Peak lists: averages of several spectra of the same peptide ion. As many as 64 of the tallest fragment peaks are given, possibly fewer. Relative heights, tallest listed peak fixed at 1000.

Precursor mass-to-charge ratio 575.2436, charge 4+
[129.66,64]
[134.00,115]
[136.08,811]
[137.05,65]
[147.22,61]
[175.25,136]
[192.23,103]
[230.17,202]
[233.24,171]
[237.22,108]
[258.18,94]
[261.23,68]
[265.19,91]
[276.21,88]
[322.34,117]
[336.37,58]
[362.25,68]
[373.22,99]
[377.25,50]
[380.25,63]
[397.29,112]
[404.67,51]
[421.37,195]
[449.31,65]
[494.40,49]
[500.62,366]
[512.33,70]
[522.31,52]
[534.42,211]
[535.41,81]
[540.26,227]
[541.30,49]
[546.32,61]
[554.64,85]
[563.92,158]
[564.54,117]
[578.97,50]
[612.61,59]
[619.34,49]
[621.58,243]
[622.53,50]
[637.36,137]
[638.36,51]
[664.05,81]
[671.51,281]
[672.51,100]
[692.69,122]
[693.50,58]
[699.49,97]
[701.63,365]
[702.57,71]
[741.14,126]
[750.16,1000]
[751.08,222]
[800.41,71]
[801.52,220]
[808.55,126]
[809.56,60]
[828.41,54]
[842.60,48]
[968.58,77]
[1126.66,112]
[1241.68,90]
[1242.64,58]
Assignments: y1 at 175.25; y2 at 322.34; y3 at 421.37; y4 at 534.42; y5 at 671.51; y5++ at 336.37; y6 at 808.55; y7 at 968.58; y9 at 1126.66; y9++ at 563.92; y10 at 1241.68; y10++ at 621.58; y11++ at 701.63; y12++ at 750.16; y12+++ at 500.62; b2 at 265.19; b3 at 380.25; b4 at 540.26; b5 at 637.36; b6 at 800.41; b7++ at 449.31; y12-H2O++ at 741.14; b3-H2O at 362.25; b4-H2O at 522.31; b5-H2O at 619.34; a2 at 237.22; a4 at 512.33; immonium Y at 136.08; y4 isotope at 535.41; b4 isotope at 541.30; b5 isotope at 638.36; y5 isotope at 672.51; y6 isotope at 809.56; y10 isotope at 1242.64
Ranking:
1) YTDC[+57.0215]PYPC[+57.0215]DGTC[+57.0215]HHLVFR | 99%
PTMs: carbamidomethylation on C4, carbamidomethylation on C8 and carbamidomethylation on C12 | Molecular formula: C99H140N28O30S3 | Bond coverage: 15 of 17

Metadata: Species of origin: Zea mays. Fragmentation mode: HCD. Fragment m/z values are accurate only to about 0.5.